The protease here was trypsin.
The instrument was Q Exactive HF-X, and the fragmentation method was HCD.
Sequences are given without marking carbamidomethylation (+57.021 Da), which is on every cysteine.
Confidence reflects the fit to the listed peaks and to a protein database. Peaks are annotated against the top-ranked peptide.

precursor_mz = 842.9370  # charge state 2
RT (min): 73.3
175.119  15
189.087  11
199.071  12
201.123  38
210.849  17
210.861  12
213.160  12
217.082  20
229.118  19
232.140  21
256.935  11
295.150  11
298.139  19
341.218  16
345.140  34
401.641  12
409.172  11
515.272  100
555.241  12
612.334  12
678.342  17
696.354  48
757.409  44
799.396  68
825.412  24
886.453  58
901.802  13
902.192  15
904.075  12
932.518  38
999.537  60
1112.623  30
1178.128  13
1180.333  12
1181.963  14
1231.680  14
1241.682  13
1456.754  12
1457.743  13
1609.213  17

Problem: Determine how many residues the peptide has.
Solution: 13 residues in total.

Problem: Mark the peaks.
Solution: 175.12 [y1+]; 232.14 [y2+]; 515.27 [y4+]; 757.41 [y5+]; 886.45 [y6+]; 999.54 [y7+]; 1112.62 [y8+]; 1456.75 [y11+]; 229.12 [b2+]; 612.33 [y9-NH3++]; 298.14 [b3-H2O+]; 555.24 [b5-H2O+]; 201.12 [a2+]; 189.09 [SE-CO internal]; 199.07 [SE-H2O internal]; 217.08 [SE internal]; 345.14 [SEQ internal]

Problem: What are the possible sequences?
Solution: EVSEQLLEK[GG]PWGR - high

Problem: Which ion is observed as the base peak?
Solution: The ion at m/z 515.272 is y4+, corresponding to the last 4 residues (PWGR), charge 1+.

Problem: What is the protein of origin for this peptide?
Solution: Aldehyde dehydrogenase (A0A0F7SIC0), residues 179 to 191.

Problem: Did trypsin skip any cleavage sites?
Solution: No.